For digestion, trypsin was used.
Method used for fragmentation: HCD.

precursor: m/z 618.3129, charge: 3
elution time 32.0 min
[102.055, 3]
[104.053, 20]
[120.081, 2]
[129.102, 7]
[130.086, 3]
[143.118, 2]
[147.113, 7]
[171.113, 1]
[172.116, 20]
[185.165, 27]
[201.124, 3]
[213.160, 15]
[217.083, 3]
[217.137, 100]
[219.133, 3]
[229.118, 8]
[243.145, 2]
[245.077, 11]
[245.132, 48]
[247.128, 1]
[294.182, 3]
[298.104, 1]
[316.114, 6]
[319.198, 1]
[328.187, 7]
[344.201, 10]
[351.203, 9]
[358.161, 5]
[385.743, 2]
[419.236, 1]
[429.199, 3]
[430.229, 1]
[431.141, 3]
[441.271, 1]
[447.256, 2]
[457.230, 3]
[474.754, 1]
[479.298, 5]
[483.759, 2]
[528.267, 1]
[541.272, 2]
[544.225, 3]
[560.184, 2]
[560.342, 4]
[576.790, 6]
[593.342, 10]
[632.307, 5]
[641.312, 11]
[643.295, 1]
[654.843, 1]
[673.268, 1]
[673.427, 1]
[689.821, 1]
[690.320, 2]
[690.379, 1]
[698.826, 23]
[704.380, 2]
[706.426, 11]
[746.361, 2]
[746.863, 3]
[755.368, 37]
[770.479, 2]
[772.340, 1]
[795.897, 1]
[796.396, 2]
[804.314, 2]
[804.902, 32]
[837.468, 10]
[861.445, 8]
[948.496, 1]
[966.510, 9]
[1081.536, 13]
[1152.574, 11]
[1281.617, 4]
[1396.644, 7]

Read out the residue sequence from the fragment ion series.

Precursor: m/z 618.3129; charge: 3+; neutral mass: 1851.917 Da.

y ions: C-terminus first, starting mass water plus a proton (19.018):
y1 147.113: +128.095 = K
y2 294.182: +147.069 = F
y3 351.203: +57.021 = G
y4 479.298: +128.095 = K
y5 593.342: +114.044 = N
y6 706.426: +113.084 = L/I
y7 837.468: +131.042 = M
y8 966.510: +129.042 = E
y9 1081.536: +115.026 = D
y10 1152.574: +71.038 = A
y11 1281.617: +129.043 = E
y12 1396.644: +115.027 = D
Step from the final y ion to the whole peptide (MH+): 456.28 = unidentified residues

Here is the b series, read from the N-terminus and starting from a proton (1.007):
b2 245.132: +244.125 = a gap that may be F + P, or L/I + M (this step gives no order)
b3 344.201: +99.069 = V

b 344.201 plus y 1396.644 differs from the neutral mass plus two protons by 113.09 = L/I

Sequence with mass gaps: (244.125 Da)VLDEADEMLNKGFK. Any L could be I.

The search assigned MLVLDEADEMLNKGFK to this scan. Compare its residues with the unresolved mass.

244.125 Da is ML, whose residues add up to 244.125.
Calculated mass 1851.911 Da; observed 1851.917 Da.

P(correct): 99%
Peak annotations:
mz,ion
102.055,immonium E
104.053,immonium M
120.081,immonium F
129.102,y1-18
130.086,y1-17
147.113,y1
185.165,int LV-28
201.124,int LD-28
213.160,int LV
217.083,int DE-28
217.137,a2
229.118,int LD
243.145,int NK
245.077,int DE
245.132,b2
294.182,y2
298.104,int DEA-18
316.114,int DEA
328.187,int VLD
344.201,b3
351.203,y3
358.161,int LDE
419.236,y7^2
429.199,int LDEA
431.141,int DEAD
441.271,int LVLD
457.230,int VLDE
474.754,y8-18^2
479.298,y4
483.759,y8^2
541.272,y9^2
576.790,y10^2
593.342,y5
632.307,y11-18^2
641.312,y11^2
689.821,y12-18^2
690.320,y12-18^2+i
698.826,y12^2
706.426,y6
746.361,y13-18^2
746.863,y13-18^2+i
755.368,y13^2
795.897,y14-18^2
796.396,y14-17^2
804.902,y14^2
837.468,y7
861.445,y15^2
948.496,y8-18
966.510,y8
1081.536,y9
1152.574,y10
1281.617,y11
1396.644,y12